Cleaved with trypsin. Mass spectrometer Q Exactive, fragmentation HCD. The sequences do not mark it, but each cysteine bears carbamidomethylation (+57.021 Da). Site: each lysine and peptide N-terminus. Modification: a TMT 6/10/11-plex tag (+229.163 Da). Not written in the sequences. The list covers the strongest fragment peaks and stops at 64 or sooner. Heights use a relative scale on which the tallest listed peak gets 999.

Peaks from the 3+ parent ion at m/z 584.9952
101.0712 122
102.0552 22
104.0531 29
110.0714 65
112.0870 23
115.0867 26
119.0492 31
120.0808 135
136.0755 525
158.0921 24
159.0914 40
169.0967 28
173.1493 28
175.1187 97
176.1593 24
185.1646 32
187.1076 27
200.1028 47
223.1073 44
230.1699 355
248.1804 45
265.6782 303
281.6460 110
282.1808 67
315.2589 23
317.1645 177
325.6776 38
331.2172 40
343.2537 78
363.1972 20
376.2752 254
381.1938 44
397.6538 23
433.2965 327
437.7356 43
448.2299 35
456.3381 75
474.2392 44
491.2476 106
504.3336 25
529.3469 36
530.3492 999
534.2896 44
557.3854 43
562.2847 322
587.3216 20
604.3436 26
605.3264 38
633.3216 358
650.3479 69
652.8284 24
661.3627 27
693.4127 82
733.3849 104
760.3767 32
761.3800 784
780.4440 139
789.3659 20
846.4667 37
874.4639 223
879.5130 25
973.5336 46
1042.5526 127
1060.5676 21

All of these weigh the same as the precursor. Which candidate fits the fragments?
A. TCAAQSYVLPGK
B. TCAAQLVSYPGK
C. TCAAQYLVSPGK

B; TCAAQLVSYPGK. Counting the matched b and y ions gives 9 for A, 15 for B and 9 for C.

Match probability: 99%
Fragment ions: 376.2752: y1; 433.2965: y2; 530.3492: y3; 265.6782: y3++; 693.4127: y4; 780.4440: y5; 879.5130: y6; 331.2172: b1; 491.2476: b2; 562.2847: b3; 633.3216: b4; 761.3800: b5; 874.4639: b6; 973.5336: b7; 1060.5676: b8; 1042.5526: b8-H2O; 534.2896: a3; 605.3264: a4; 733.3849: a5; 846.4667: a6; 169.0967: internal-VS-H2O; 187.1076: internal-VS; 200.1028: internal-AQ; 101.0712: Imm-Q; 136.0755: Imm-Y; 230.1699: tag ion